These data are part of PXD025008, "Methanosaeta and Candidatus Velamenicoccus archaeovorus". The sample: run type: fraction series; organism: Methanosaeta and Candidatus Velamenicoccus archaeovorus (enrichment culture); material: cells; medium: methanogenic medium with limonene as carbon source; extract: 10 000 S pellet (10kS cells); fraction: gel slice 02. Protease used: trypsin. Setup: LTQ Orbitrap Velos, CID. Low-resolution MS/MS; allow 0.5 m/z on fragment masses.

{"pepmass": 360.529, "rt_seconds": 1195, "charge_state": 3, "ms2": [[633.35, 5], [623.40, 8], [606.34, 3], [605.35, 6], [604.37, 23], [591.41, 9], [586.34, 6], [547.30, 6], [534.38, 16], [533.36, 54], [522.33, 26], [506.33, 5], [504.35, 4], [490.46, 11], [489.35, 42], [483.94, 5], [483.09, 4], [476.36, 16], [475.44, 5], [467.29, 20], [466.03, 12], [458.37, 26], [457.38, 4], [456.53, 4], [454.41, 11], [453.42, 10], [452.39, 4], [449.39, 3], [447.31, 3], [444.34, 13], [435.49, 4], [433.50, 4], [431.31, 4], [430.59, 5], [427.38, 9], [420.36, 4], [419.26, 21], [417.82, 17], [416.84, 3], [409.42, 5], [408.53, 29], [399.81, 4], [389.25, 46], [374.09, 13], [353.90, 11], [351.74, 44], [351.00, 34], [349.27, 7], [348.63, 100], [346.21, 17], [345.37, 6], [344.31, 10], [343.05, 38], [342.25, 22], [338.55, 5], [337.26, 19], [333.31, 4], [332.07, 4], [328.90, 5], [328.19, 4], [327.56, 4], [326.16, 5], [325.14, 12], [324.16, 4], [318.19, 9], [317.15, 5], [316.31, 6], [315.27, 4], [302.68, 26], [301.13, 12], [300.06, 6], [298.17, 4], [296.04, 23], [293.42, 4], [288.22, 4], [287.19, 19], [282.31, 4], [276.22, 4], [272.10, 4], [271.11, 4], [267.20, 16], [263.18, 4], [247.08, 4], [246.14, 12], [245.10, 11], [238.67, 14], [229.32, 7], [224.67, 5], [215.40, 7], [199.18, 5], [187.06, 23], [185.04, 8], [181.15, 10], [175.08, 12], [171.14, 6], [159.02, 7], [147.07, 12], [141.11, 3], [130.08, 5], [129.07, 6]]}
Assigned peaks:
ion	m/z
y1+	147.07
y2+	246.14
y4+	489.35
y4++	245.10
y5+	604.37
y5++	302.68
y6++	346.21
b2+	276.22
b3+	389.25
b4++	238.67
b5+	591.41
b6++	353.90
b7++	417.82
b8-H2O++ or b4-H2O+	458.37
b8++ or y8-H2O++	467.29
b4+ or y8++	476.36
y4+ 13C	490.46
y5+ 13C	605.35
Proposed peptide: KFISDDQVK, 0.99
Formula: C48H78N12O16
Calculated monoisotopic mass: 1078.5659 Da
Share of listed intensity explained: 27%
Backbone bonds with an ion: 7 of 8
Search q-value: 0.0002
Observed mass: 1078.565 Da
Residues whose order the peaks leave open: K1-F2